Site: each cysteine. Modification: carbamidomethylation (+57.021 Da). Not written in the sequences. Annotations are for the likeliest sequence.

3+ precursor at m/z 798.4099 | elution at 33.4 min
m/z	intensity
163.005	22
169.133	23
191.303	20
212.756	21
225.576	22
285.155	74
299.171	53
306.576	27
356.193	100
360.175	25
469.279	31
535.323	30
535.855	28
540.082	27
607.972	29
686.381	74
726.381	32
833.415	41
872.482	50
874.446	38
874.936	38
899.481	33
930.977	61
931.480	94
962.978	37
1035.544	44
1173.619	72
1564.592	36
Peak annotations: 686.381 [y6], 872.482 [y8], 1173.619 [y11], 962.978 [y17(2+)], 285.155 [b3], 356.193 [b4], 469.279 [b5], 930.977 [y17-CH4SO(2+)], 299.171 [internal-INA], 931.480 [y17-CH4SO(2+) isotope]
Candidate: GINALIM[Oxidation]TKDM[Oxidation]PGFSVGPKEQK
Conf.: 0.90
Also possible: none in contention
Modifications: oxidation on M7 and oxidation on M11
Formula: C104H173N27O33S2
Theoretical neutral mass: 2392.2131 Da
Share of listed intensity explained: 55%
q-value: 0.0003
From protein: Cyclohex-1-ene-1-carbonyl-CoA dehydrogenase (Fjoh_0455, A5FMS2)
Species: Flavobacterium johnsoniae
Precursor neutral mass: 2392.208 Da

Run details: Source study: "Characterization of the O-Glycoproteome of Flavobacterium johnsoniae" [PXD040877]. This sample is of Flavobacterium johnsoniae UW101 origin. Sample details: strain: UW101; extract: SDS-PAGE gel bands, trypsin digest. The protease here was trypsin. What were the spectra measured on? Orbitrap Fusion Lumos.